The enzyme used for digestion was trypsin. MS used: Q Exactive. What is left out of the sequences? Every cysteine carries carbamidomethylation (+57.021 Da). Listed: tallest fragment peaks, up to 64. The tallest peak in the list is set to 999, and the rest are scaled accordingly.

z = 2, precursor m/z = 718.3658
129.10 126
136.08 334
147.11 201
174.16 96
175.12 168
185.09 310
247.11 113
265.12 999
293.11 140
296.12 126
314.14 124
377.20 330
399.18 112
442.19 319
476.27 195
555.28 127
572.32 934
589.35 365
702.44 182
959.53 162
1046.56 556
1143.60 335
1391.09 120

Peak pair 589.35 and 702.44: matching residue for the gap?
The observed gap, 113.09, agrees with the residue mass of leucine or isoleucine (L/I), 113.08.

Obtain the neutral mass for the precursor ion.
From (m/z − 1.00728) × 2 we get 1434.717 Da.

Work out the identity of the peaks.
147.11 y1 +K | 377.20 y3 +TE | 476.27 y4 +V | 589.35 y5 +I | 702.44 y6 +I | 959.53 y8 +EQ | 1046.56 y9 +S | 1143.60 y10 +P | 572.32 y10^2+ | 293.11 b2 +EY | 129.10 y1-H2O | 265.12 a2 | 185.09 internal-PS | 296.12 internal-PSE-H2O | 314.14 internal-PSE | 442.19 internal-PSEQ | 555.28 internal-PSEQI | 136.08 imm Y

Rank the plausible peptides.
  EYPSEQIIVTEK (confident)